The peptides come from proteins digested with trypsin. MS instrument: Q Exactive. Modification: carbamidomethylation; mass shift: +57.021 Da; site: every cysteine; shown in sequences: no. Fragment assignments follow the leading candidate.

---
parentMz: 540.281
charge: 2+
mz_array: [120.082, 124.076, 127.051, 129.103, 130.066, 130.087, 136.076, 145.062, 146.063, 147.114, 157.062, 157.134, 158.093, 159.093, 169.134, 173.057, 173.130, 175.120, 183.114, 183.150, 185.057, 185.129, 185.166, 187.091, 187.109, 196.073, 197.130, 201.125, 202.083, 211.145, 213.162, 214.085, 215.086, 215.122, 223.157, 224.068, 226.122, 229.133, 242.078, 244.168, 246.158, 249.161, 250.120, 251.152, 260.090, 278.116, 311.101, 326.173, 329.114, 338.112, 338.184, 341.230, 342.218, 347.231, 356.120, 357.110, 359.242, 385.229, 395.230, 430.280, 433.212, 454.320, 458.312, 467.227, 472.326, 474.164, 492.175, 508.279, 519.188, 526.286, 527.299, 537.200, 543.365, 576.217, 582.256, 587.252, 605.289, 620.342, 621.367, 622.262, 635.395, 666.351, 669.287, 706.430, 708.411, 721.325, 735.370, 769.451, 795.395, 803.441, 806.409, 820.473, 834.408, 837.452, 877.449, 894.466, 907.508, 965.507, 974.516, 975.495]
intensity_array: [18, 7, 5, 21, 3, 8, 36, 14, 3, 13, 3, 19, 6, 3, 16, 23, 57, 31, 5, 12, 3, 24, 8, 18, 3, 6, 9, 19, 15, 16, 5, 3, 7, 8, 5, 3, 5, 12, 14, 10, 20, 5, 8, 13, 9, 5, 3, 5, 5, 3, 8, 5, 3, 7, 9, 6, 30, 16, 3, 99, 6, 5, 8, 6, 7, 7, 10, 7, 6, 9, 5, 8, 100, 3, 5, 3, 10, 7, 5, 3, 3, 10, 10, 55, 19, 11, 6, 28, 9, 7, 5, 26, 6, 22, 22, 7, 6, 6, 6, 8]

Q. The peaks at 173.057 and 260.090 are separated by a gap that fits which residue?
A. Between the peaks lies a gap of 87.033, matching serine (S), for which the residue mass is 87.032.

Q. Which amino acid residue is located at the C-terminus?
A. Residue: alanine (A).

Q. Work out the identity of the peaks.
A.
136.076: immonium Y
145.062: a2
173.057: b2
229.133: y2-NH3
242.078: b3-H2O
246.158: y2
260.090: b3
341.230: y3-H2O
342.218: y3-NH3
356.120: b4-H2O
357.110: b4-NH3
359.242: y3
430.280: y4
454.320: int(IALR)
519.188: b5-H2O
537.200: b5
543.365: y5
706.430: y6
721.325: b7
803.441: y7-NH3
806.409: a8
820.473: y7
834.408: b8
907.508: y8

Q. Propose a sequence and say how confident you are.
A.
- DGSNYIALRA	0.99

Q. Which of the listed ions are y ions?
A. y2, y3, y4, y5, y6, y7 and y8.

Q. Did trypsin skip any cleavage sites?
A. 1 in total, after R9.

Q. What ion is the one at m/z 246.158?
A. The peak at m/z 246.158 is assigned to y2, which represents the last 2 residues (RA), charge 1+.